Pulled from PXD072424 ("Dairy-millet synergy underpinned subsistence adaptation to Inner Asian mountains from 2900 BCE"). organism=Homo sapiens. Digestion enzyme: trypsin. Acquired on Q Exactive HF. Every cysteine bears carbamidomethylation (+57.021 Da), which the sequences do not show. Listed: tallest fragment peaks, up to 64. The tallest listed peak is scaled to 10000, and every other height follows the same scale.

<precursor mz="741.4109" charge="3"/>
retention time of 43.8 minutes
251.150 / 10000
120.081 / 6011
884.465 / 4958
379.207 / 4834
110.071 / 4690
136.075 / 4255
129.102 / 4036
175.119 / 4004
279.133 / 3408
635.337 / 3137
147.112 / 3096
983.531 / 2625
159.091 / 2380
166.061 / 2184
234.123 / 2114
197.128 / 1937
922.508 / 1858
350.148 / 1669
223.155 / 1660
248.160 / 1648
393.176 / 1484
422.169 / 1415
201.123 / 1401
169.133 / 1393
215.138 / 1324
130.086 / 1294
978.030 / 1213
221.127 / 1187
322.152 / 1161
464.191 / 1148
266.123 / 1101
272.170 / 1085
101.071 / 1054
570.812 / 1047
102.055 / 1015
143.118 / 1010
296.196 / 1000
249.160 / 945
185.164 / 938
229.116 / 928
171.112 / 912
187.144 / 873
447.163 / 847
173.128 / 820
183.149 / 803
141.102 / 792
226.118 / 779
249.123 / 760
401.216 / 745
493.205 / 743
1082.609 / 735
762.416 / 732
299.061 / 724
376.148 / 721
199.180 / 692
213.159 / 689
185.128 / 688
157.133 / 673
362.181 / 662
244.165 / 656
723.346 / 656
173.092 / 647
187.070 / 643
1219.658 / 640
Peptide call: LHQPVVLTDHVVPLCLPER, fairly high
Modifications: only the fixed ones | Calculated mass: 2221.2041 Da | Explained intensity: 38% | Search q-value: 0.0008 | From protein: Coagulation factor VII (F7, P08709) | Location: 308-326 | Taxon: Homo sapiens | Measured neutral mass: 2221.211 Da
Ion assignments: imm(Q) at 101.071, imm(E) at 102.055, imm(H) at 110.071, y1 at 175.119, a2 at 223.155, b2 at 251.150, internal PVV at 296.196, b3-NH3 at 362.181, b3 at 379.207, y3 at 401.216, b10++ at 570.812, y7 at 884.465, y16++ at 922.508, y17-NH3++ at 978.030, y8 at 983.531, y9 at 1082.609, y10 at 1219.658